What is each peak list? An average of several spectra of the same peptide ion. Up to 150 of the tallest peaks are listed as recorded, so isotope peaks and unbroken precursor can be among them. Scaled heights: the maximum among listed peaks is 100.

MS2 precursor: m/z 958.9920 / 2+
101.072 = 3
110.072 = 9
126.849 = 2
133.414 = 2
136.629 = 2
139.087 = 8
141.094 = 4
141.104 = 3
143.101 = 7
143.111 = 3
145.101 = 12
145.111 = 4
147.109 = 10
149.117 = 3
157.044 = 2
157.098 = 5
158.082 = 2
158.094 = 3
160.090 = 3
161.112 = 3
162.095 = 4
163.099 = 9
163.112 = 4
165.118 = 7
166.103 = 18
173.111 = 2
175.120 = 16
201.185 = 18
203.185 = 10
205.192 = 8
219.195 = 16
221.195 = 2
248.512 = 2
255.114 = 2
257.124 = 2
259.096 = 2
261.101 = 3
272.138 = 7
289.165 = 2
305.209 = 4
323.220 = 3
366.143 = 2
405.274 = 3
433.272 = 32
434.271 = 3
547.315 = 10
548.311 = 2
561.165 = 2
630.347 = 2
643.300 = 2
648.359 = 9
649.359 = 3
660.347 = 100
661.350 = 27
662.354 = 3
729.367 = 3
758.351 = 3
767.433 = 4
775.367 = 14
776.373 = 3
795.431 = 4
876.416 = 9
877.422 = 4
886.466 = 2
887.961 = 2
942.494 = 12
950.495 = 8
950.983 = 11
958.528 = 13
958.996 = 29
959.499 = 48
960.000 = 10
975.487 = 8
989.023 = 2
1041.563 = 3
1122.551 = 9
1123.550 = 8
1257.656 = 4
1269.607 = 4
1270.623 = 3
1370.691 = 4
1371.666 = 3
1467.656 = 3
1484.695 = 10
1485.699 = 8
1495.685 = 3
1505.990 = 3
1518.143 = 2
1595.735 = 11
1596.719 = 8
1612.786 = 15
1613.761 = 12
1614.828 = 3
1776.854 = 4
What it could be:
1. [iTRAQ8plex]-QNTFFVTN[Deamidated]SGVQNR, 99%
Molecular formula: C76[13C]7H129N24[15N]O27
Monoisotopic mass: 1915.9695 Da
Explained intensity: 62%
Backbone bonds with an ion: 10 of 13
Peak assignments:
660.347 → y6
959.499 → precursor++ iso1
433.272 → b1
958.996 → precursor++
661.350 → y6 iso1
175.120 → y1
775.367 → y7
942.494 → b5
950.983 → precursor-NH3++ iso1
960.000 → precursor++ iso2
547.315 → b2
1484.695 → y13
876.416 → y8
648.359 → b3
1122.551 → y10
950.495 → precursor-NH3++
975.487 → y9
1485.699 → y13 iso1
1123.550 → y10 iso1
272.138 → y2-NH3
157.098 → int GV
1269.607 → y11
877.422 → y8 iso1
1257.656 → b8
1370.691 → y12
767.433 → a4
795.431 → b4
305.209 → intact tag
405.274 → a1
1041.563 → b6
776.373 → y7 iso1
758.351 → y7-NH3
1270.623 → y11 iso1
662.354 → y6 iso2
649.359 → b3 iso1
158.094 → y1-NH3
101.072 → Q immonium
434.271 → b1 iso1
1467.656 → y13-NH3
630.347 → b3-H2O
289.165 → y2
548.311 → b2 iso1
643.300 → y6-NH3

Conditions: The specimen is from Escherichia coli. Fragmentation by HCD.